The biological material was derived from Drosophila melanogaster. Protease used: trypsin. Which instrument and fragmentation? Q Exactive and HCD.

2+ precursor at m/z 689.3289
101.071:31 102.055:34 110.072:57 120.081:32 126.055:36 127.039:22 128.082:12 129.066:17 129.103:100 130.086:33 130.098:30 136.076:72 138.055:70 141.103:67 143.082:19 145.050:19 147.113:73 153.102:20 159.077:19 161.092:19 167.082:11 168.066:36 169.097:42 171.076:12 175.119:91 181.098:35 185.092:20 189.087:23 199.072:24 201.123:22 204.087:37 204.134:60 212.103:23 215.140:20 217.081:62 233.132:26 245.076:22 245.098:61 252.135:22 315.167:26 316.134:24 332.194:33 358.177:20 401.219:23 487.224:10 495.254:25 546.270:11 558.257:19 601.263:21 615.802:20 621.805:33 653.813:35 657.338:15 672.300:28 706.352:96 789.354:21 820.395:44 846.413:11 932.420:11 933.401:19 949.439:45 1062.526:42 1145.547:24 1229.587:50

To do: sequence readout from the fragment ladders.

The neutral mass is 1376.643 Da for the 2+ precursor at m/z 689.3289.

y ladder from the C-terminus, baseline water + proton = 19.018:
y1 147.113: +128.095 = K
y2 204.134: +57.021 = G
y3 332.194: +128.060 = Q
y4 495.254: +163.060 = Y
y6 706.352: +211.098 = possibly N + P (order not shown)
y7 820.395: +114.043 = N
y8 949.439: +129.044 = E
y9 1062.526: +113.087 = L/I
Between the last y ion and the whole peptide (MH+): 315.12 = possibly E + W (order not shown)

b series, reading in from the N-terminus, initial value a proton (1.007):
b2 169.097: +168.090 = possibly A + P (order not shown)
b3 316.134: +147.037 = M(+15.99)
b5 558.257: +242.123 = possibly E + L/I, or K + N (order not shown)
b6 672.300: +114.043 = N

What the steps support is <gap 168.090>M(+15.99)LEN<gap 211.098>YQGK; they leave the rest open. I and L are not distinguished.

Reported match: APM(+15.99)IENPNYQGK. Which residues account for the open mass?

168.090 = AP (calculated 168.090)
211.098 = PN (calculated 211.096)
The whole peptide comes to 1376.639 Da, against 1376.643 measured.

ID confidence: very high, 99%
Ions assigned:
m/z 147.11: y1
m/z 204.13: y2
m/z 332.19: y3
m/z 495.25: y4
m/z 706.35: y6
m/z 820.40: y7
m/z 949.44: y8
m/z 1062.53: y9
m/z 653.81: y11^2+
m/z 169.10: b2
m/z 316.13: b3
m/z 558.26: b5
m/z 672.30: b6
m/z 129.10: y1-H2O
m/z 130.09: y1-NH3
m/z 315.17: y3-NH3
m/z 932.42: y8-NH3
m/z 252.14: b3-CH4SO
m/z 141.10: a2
m/z 358.18: PM(+15.99)I internal
m/z 487.22: PM(+15.99)IE internal
m/z 601.26: PM(+15.99)IEN internal
m/z 101.07: immonium Q
m/z 102.06: immonium E
m/z 136.08: immonium Y